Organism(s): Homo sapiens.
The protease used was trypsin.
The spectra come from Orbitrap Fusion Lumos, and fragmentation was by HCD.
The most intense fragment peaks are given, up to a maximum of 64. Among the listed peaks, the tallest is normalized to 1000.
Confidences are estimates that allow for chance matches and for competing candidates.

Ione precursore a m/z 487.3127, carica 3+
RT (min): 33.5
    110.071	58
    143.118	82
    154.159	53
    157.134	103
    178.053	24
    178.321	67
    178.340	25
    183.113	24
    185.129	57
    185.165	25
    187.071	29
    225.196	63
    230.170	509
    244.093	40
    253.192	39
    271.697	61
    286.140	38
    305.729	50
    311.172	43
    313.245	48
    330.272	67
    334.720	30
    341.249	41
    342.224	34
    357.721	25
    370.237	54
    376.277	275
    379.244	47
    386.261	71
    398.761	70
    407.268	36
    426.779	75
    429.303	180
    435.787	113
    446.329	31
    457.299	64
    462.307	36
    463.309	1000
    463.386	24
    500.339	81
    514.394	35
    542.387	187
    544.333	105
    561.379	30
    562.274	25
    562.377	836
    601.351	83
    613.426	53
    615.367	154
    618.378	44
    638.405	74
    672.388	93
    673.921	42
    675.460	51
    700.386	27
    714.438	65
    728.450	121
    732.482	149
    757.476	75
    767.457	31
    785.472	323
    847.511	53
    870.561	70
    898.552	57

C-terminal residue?
K (lysine).

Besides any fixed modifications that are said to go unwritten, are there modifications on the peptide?
Yes. Modification entry: a TMT 6/10/11-plex tag on K3 and a TMT 6/10/11-plex tag on K10.

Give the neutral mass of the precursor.
Using (m/z − 1.00728) × 3, the mass is 1458.916 Da.

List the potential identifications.
LAK[+229.1629]ADGIVSK[+229.1629]
ID confidence: 99%
Could also be: none in contention

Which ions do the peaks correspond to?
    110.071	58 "unknown"
    143.118	82 "unknown"
    154.159	53 "unknown"
    157.134	103 "a2"
    178.053	24 "unknown"
    178.321	67 "unknown"
    178.340	25 "unknown"
    183.113	24 "unknown"
    185.129	57 "b2"
    185.165	25 "unknown"
    187.071	29 "internal-AD"
    225.196	63 "unknown"
    230.170	509 "cleaved tag"
    244.093	40 "internal-ADG"
    253.192	39 "unknown"
    271.697	61 "b3^2"
    286.140	38 "internal-DGI"
    305.729	50 "unknown"
    311.172	43 "unknown"
    313.245	48 "unknown"
    330.272	67 "unknown"
    334.720	30 "unknown"
    341.249	41 "unknown"
    342.224	34 "unknown"
    357.721	25 "unknown"
    370.237	54 "unknown"
    376.277	275 "y1"
    379.244	47 "unknown"
    386.261	71 "unknown"
    398.761	70 "unknown"
    407.268	36 "unknown"
    426.779	75 "unknown"
    429.303	180 "internal-AK[+229.1629]"
    435.787	113 "unknown"
    446.329	31 "unknown"
    457.299	64 "unknown"
    462.307	36 "unknown"
    463.309	1000 "y2"
    463.386	24 "unknown"
    500.339	81 "internal-AK[+229.1629]A"
    514.394	35 "a3"
    542.387	187 "b3"
    544.333	105 "internal-K[+229.1629]AD"
    561.379	30 "unknown"
    562.274	25 "unknown"
    562.377	836 "y3"
    601.351	83 "internal-K[+229.1629]ADG"
    613.426	53 "b4"
    615.367	154 "internal-AK[+229.1629]AD"
    618.378	44 "unknown"
    638.405	74 "y8^2"
    672.388	93 "unknown"
    673.921	42 "y9^2"
    675.460	51 "y4"
    700.386	27 "unknown"
    714.438	65 "unknown"
    728.450	121 "b5"
    732.482	149 "y5"
    757.476	75 "a6"
    767.457	31 "b6-H2O"
    785.472	323 "b6"
    847.511	53 "y6"
    870.561	70 "a7"
    898.552	57 "b7"

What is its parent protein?
Small ribosomal subunit protein eS21 (RPS21, P63220), residues 72 to 81.

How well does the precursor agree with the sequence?
From the calculated m/z, 487.3131, an error of -0.9 ppm follows.

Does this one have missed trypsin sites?
1, namely after K3.

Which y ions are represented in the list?
y1, y2, y3, y4, y5, y6, y8 and y9.